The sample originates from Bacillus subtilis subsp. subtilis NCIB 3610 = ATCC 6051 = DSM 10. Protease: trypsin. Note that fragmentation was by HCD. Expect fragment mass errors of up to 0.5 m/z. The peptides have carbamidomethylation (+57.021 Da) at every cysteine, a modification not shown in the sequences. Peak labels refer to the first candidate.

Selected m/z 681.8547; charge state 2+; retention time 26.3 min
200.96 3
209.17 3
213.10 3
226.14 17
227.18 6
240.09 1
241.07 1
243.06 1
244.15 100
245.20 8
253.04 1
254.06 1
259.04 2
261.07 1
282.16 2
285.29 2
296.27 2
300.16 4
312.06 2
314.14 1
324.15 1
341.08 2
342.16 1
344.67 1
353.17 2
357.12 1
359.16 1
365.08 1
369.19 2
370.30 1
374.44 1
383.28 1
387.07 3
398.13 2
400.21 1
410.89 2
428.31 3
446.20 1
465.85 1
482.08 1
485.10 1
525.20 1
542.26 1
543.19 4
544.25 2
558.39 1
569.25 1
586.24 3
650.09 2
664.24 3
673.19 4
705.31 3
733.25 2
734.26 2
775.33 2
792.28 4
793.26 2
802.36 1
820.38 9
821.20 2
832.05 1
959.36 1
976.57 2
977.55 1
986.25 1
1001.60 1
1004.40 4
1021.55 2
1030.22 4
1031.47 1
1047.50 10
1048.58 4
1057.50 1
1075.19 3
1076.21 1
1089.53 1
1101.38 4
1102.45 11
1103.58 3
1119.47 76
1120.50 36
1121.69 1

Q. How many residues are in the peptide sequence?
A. Peptide length = 13 residues.

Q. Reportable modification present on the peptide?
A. Modifications to report: none.

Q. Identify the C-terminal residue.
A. Lysine (K).

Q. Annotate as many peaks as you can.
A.
y(2): 244.15
y(5): 543.19
b(4): 428.31
b(6): 586.24
b(7): 733.25
b(8): 820.38
b(10): 1004.40
b(11): 1119.47
y(2)-H2O: 226.14
b(11)-H2O: 1101.38
b(11)-NH3: 1102.45
a(7): 705.31
y(5) isotope: 544.25
b(8) isotope: 821.20
b(11)-NH3 isotope: 1103.58
b(11) isotope: 1120.50

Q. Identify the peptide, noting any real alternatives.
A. RTGIGTFSPSDPK [secure]